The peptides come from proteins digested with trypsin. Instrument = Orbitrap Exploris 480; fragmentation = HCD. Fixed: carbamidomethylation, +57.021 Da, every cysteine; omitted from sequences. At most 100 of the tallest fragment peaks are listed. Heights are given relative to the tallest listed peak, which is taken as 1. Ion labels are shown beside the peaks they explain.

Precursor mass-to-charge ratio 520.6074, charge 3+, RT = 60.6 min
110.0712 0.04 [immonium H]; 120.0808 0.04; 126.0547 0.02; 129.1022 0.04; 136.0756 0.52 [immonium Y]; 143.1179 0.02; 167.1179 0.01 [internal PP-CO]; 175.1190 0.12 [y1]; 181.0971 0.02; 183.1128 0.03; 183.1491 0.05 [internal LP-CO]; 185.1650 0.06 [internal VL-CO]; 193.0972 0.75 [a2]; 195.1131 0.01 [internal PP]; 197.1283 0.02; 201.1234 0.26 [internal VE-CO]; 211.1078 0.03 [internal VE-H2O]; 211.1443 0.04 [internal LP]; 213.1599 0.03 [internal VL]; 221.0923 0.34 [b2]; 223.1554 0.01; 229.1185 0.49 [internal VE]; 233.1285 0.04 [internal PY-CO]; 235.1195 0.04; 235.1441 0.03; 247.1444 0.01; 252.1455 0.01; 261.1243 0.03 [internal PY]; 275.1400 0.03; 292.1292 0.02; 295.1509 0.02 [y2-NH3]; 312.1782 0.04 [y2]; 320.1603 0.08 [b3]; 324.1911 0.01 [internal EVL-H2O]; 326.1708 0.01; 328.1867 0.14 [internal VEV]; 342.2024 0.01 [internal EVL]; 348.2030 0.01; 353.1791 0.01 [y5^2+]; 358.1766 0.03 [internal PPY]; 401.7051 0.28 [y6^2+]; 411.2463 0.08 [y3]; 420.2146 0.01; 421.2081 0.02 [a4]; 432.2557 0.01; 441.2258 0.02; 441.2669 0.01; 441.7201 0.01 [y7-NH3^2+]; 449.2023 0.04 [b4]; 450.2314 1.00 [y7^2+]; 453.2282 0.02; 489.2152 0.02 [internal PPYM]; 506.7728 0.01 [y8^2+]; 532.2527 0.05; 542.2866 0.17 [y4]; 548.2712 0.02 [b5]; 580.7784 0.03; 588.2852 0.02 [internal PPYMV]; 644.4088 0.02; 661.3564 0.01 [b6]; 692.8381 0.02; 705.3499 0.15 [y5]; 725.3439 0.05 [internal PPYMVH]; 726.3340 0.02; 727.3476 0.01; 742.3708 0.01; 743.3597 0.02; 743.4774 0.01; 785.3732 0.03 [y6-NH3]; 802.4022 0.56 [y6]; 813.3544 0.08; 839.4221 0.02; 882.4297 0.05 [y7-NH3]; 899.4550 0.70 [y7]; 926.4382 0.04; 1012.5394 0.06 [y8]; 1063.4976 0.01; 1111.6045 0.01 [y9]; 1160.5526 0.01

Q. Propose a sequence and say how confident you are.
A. GYVEVLPPYMVHR - confident

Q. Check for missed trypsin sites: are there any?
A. Zero missed sites.